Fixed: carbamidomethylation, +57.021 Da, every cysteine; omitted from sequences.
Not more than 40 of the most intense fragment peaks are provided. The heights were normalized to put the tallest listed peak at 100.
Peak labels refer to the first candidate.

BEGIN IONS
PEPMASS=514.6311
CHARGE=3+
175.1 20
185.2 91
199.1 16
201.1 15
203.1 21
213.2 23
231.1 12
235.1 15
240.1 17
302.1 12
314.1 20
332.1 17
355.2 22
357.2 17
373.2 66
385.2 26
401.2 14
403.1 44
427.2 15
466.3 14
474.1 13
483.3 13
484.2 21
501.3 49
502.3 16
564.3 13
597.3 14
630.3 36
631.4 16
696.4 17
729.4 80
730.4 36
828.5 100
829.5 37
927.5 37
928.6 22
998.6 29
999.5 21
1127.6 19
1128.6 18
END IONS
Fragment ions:
  185.2 a2+
  213.2 b2+
  314.1 b3+
  355.2 y3-H2O+
  373.2 y3+
  483.3 y4-H2O+
  484.2 y4-NH3+
  501.3 y4+
  502.3 y4+ isotope
  564.3 y10++
  597.3 b6-H2O+
  630.3 y5+
  631.4 y5+ isotope
  696.4 b7-H2O+
  729.4 y6+
  730.4 y6+ isotope
  828.5 y7+
  829.5 y7+ isotope
  927.5 y8+
  928.6 y8+ isotope
  998.6 y9+
  999.5 y9+ isotope
  1127.6 y10+
Assignment: VLTTEAVVVEKPEK
Posterior probability: 99%
Mods: none
Mass error: +0.2 ppm
Explained intensity: 72%
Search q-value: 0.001
Source protein: Chaperonin GroEL 1 (groEL1, Q119S1)
Location: 514-527
Measured neutral mass: 1540.871 Da
Cleavage: one end was not made by the enzyme

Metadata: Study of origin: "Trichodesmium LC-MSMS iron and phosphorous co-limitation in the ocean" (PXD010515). Sample origin: Trichodesmium erythraeum IMS101. Recorded for this sample: strain: IMS101. Digestion enzyme: trypsin. Instrument = Orbitrap Fusion. The fragment scans are low resolution (about ±0.5 m/z).